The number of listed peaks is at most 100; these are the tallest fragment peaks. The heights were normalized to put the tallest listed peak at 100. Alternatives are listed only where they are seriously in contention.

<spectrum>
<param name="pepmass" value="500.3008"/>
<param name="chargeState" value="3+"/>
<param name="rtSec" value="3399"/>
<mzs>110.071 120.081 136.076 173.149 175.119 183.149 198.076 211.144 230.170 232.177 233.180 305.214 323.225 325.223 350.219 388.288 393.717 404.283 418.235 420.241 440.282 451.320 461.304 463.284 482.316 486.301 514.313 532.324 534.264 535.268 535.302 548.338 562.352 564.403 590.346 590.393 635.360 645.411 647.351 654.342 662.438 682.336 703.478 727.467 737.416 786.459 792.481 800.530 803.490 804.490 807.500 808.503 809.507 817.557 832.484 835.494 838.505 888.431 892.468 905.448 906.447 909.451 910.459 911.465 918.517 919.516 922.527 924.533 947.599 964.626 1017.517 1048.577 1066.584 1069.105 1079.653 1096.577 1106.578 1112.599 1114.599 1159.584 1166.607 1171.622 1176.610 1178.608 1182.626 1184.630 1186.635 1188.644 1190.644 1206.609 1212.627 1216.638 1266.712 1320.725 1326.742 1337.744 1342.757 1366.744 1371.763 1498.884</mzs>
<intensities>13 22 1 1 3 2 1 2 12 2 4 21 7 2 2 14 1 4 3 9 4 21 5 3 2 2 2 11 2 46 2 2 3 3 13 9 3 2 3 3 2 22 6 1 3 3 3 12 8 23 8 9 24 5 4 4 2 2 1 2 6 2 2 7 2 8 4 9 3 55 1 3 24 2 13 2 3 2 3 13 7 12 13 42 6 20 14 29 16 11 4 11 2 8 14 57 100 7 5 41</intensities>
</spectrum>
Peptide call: (+304.21)-DDFPLRK(+304.21) (confident, 99%)
Calculated monoisotopic mass: 1497.8801 Da; Backbone bonds with an ion: 5 of 6; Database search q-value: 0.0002; Precursor neutral mass: 1497.881 Da
Interpreted peaks:
451.320: y1
817.557: y4
964.626: y5
1079.653: y6
420.241: b1
535.268: b2
682.336: b3
892.468: b5
1048.577: b6
590.393: y2-NH3
703.478: y3-NH3
800.530: y4-NH3
947.599: y5-NH3
654.342: a3
1498.884: p
514.313: internal FPLR
120.081: imm. F
305.214: tag ion

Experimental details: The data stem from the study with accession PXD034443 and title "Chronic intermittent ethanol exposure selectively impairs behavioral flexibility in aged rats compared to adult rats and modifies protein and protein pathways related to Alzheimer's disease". Taxon: Rattus norvegicus. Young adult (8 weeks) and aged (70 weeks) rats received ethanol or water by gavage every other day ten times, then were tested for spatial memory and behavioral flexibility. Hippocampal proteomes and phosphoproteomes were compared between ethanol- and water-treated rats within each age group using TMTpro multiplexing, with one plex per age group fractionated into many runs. The sample: material: hippocampus; time: young adult (8 weeks old at start); tmt mix: ethanol gavage and water gavage rats; fraction: 6. Proteolysis: trypsin. The mass spectrometer was Q Exactive HF.